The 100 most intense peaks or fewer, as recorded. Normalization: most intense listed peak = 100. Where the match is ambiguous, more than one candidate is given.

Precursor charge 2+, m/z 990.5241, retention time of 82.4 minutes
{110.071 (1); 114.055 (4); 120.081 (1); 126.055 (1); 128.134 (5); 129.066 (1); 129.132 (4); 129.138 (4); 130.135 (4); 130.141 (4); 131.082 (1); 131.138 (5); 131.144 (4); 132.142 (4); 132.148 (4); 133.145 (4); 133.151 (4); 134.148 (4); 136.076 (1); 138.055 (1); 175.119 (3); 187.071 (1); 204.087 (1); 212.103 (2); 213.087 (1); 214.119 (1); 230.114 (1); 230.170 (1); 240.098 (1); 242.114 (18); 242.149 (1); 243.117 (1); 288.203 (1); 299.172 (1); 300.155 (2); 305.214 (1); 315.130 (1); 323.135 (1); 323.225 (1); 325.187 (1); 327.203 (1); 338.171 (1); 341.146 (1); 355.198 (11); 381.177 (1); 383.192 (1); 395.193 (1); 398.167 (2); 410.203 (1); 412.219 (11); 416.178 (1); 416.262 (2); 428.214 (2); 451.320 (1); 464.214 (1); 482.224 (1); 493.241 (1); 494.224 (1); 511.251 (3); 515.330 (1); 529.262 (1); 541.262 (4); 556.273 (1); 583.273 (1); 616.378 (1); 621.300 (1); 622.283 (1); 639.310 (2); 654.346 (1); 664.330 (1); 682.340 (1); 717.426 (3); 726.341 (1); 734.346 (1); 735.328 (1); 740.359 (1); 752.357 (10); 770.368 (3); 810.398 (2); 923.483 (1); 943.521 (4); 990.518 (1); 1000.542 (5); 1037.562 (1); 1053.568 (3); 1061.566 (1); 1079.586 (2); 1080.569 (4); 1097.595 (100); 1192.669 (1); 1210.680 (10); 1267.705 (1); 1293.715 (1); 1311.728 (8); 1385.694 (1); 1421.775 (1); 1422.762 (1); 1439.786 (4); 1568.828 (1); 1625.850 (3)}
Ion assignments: y1 (175.119), y2 (288.203), y3 (416.262), y4 (515.330), y5 (616.378), y6 (717.426), y8 (943.521), y9 (1000.542), y10 (1097.595), y11 (1210.680), y12 (1311.728), y13 (1439.786), y14 (1568.828), y15 (1625.850), b1 (114.055), b2 (242.114), b3 (355.198), b4 (412.219), b5 (541.262), b7 (770.368), y10-H2O (1079.586), y10-NH3 (1080.569), y11-H2O (1192.669), y12-H2O (1293.715), y13-H2O (1421.775), y13-NH3 (1422.762), b3-NH3 (338.171), b4-NH3 (395.193), b7-H2O (752.357), a2 (214.119), a3 (327.203), precursor(2+) (990.518), GE internal (187.071), QT-H2O internal (212.103), QT internal (230.114), QL internal (242.149), QLG internal (299.172), LGE internal (300.155), GEQ internal (315.130), PGPE internal (381.177), GEQT internal (416.178), QLGE internal (428.214), PGPET internal (482.224), PGPETT internal (583.273), reporter (128.134), reporter (129.132), reporter (129.138), reporter (130.135), reporter (130.141), reporter (131.138), reporter (131.144), reporter (132.142), reporter (132.148), reporter (133.145), reporter (133.151), reporter (134.148), b2 13C (243.117)
Leading candidate: [Acetyl]-AQLGEQTLPGPETTVQIR (99%)
Mods: acetylation on the N-terminus; Chemical formula: C85H142N24O30; Cleavages seen: 16 of 17; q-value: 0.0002; From protein: La ribonucleoprotein domain family, member 6 (Predicted) (Larp6, A6J549); Position in protein: 2-19; Protein's organism: Rattus norvegicus; Order taken from the database: P11-E12

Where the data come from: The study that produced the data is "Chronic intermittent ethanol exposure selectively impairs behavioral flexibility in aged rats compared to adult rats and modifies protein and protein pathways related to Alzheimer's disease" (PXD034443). The specimen is from Rattus norvegicus. Sample details: material: hippocampus; time: aged (70 weeks old at start); tmt mix: ethanol gavage and water gavage rats; fraction: 9. Enzyme used for proteolysis: trypsin. The experiment used Q Exactive HF as its mass spectrometer.